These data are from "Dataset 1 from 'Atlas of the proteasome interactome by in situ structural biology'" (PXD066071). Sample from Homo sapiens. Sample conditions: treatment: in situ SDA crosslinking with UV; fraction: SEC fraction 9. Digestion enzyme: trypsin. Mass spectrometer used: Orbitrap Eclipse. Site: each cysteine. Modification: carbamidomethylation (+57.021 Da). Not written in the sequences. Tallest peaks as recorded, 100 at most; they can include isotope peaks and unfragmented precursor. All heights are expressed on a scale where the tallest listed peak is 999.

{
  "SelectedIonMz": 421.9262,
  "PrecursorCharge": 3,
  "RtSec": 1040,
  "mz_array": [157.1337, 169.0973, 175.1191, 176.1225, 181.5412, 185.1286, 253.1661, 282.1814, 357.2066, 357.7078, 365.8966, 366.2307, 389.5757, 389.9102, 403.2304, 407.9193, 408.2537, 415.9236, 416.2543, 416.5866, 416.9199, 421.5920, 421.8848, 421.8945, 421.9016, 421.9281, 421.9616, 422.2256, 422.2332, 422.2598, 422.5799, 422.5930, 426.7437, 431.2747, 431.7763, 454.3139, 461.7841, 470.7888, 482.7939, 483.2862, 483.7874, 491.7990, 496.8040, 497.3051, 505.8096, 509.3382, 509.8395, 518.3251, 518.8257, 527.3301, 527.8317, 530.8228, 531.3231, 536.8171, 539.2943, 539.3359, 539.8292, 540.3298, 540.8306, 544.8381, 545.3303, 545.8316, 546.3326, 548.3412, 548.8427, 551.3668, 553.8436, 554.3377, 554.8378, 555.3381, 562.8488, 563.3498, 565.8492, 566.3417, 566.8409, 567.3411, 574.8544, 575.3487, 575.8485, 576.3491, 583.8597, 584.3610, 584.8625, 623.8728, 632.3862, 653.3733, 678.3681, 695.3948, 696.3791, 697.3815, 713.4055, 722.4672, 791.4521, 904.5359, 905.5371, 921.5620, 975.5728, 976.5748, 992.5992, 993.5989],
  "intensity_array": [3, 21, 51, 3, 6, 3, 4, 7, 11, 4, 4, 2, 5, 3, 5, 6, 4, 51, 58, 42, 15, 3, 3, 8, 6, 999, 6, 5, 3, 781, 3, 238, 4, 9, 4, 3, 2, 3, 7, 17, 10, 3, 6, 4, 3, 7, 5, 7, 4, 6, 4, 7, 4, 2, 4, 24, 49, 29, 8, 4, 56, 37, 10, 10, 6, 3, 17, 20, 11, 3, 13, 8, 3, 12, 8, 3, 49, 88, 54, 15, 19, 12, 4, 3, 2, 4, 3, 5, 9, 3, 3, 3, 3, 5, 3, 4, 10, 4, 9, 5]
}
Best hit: PALLRPGRLDR
Estimated confidence: 0.50
Next best: PALIRPGRIDR, 0.50
Explained peaks for the first candidate: y1 (175.1191), y3 (403.2304), y6 (713.4055), y6^2+ (357.2066), y8^2+ (491.7990), y9^2+ (548.3412), y9^3+ (365.8966), y10^2+ (583.8597), y10^3+ (389.5757), b2 (169.0973), b3 (282.1814), b5 (551.3668), b8^2+ (431.2747), b10^2+ (545.3303), y6-H2O (695.3948), y6-NH3 (696.3791), y7-NH3^2+ (426.7437), y8-H2O^2+ (482.7939), y8-NH3^2+ (483.2862), y9-H2O^2+ (539.3359), y9-NH3^2+ (539.8292), y10-H2O^2+ (574.8544), y10-NH3^2+ (575.3487), b10-NH3^2+ (536.8171), precursor-H2O^3+ (415.9236), precursor-NH3^3+ (416.2543), precursor^3+ (421.9281), precursor^2+ (632.3862), internal AL-CO (157.1337), internal AL (185.1286), internal ALLR (454.3139), internal PGRLD (539.2943), y1 isotope (176.1225), y6^2+ isotope (357.7078), y9^3+ isotope (366.2307), y10^3+ isotope (389.9102), precursor-NH3^3+ isotope (416.5866), precursor-NH3^3+ 2nd isotope (416.9199), b8^2+ isotope (431.7763), y8-NH3^2+ isotope (483.7874), y9-NH3^2+ isotope (540.3298), y9-NH3^2+ 2nd isotope (540.8306), b10^2+ isotope (545.8316), b10^2+ 2nd isotope (546.3326), y9^2+ isotope (548.8427), y10-NH3^2+ isotope (575.8485), y10-NH3^2+ 2nd isotope (576.3491), y10^2+ isotope (584.3610), y10^2+ 2nd isotope (584.8625), y6-NH3 isotope (697.3815)